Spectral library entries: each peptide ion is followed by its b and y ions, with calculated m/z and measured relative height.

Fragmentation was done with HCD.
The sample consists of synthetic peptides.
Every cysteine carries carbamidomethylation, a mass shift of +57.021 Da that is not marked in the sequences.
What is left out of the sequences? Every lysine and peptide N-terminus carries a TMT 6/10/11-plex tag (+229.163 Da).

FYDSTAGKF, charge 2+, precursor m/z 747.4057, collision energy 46
377.239;720 b1
523.344;110 y2
540.302;240 b2
580.366;260 y3
651.403;180 y4
655.329;1000 b3
742.361;270 b4
752.450;60 y5
839.482;150 y6
843.409;160 b5
914.446;70 b6
954.509;50 y7
971.467;70 b7

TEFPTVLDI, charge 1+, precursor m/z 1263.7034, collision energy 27
331.218;80 b1
460.260;390 b2
607.329;1000 b3
657.382;190 y6
704.382;80 b4
804.450;110 y7
805.429;270 b5
904.498;820 b6
933.493;20 y8
1017.582;610 b7
1132.609;840 b8

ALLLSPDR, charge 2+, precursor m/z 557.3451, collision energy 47
175.119;1000 y1
290.146;20 y2
301.207;620 b1
387.199;130 y3
414.291;720 b2
474.231;70 y4
527.375;490 b3
587.315;40 y5
640.460;120 b4
700.399;30 y6
727.492;40 b5
813.483;30 y7

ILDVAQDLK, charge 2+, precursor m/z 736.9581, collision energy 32
343.254;590 b1
376.276;400 y1
456.338;260 b2
489.360;760 y2
571.365;1000 b3
604.387;160 y3
670.434;340 b4
732.445;420 y4
741.471;220 b5
803.482;390 y5
869.529;200 b6
902.551;640 y6
984.556;620 b7
1017.578;310 y7
1097.640;160 b8
1130.662;540 y8

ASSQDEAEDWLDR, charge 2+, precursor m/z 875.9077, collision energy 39
175.119;930 y1
290.146;60 y2
301.207;330 b1
388.239;170 b2
475.271;70 b3
589.309;1000 y4
603.330;120 b4
718.357;380 b5
847.399;190 b6
904.416;160 y7
918.437;150 b7
1033.458;220 y8
1047.479;100 b8
1162.506;400 b9
1450.608;110 y12
1576.696;60 b12

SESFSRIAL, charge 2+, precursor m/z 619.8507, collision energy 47
132.102;220 y1
203.139;190 y2
317.202;300 b1
446.245;520 b2
462.243;200 b6++
472.324;50 y4
518.785;20 b7++
533.277;1000 b3
559.356;60 y5
680.345;490 b4
706.425;40 y6
767.377;240 b5
793.457;120 y7
922.499;50 y8
923.478;40 b6